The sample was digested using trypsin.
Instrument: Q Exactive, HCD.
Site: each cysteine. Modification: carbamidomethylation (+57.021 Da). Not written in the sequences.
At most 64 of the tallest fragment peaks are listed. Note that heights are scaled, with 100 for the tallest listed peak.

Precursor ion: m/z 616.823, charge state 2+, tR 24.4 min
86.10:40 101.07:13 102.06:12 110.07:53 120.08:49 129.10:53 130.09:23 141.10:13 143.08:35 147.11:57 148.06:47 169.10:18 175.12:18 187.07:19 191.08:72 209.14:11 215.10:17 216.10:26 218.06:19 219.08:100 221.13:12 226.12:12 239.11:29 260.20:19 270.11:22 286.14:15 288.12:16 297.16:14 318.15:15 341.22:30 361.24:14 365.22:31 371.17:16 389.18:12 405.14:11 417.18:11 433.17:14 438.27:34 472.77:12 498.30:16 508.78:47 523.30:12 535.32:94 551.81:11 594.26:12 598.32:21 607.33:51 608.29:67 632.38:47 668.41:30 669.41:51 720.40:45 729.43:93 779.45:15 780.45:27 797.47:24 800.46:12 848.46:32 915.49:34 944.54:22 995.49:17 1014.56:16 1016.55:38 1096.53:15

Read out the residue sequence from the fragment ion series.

The precursor sits at m/z 616.823 with charge 2+, so the neutral mass is 1231.631 Da.

y fragments, read from the C-terminus, starting with one water and one proton (19.018):
y1 147.11: +128.09 = K
y3 341.22: +194.11 = maybe P + P
y4 438.27: +97.05 = P
y5 535.32: +97.05 = P
y6 632.38: +97.06 = P
y7 729.43: +97.05 = P
y8 800.46: +71.03 = A
y9 915.49: +115.03 = D
y10 1014.56: +99.07 = V
Taking the last y ion from MH+ leaves 218.08 = tentatively A + M(+15.99), or M + S, order unknown

Here is the b series, read from the N-terminus and starting from a proton (1.007):
b2 219.08: +218.07 = tentatively A + M(+15.99), or M + S, order unknown
b3 318.15: +99.07 = V
b4 433.17: +115.02 = D

These singly charged ions give only part of the sequence: [gap 218.07]VDAPPPP[gap 194.11]K.

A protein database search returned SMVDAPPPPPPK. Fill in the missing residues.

218.07 Da is SM, whose residues add up to 218.073.
194.11 Da is PP, whose residues add up to 194.106.
The whole peptide comes to 1231.627 Da, against 1231.631 measured.

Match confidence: almost certain
Assignments: 147.11 is y1, 341.22 is y3, 438.27 is y4, 535.32 is y5, 632.38 is y6, 729.43 is y7, 365.22 is y7++, 800.46 is y8, 915.49 is y9, 1014.56 is y10, 219.08 is b2, 318.15 is b3, 433.17 is b4, 129.10 is y1-H2O, 130.09 is y1-NH3, 191.08 is a2, 286.14 is VDA internal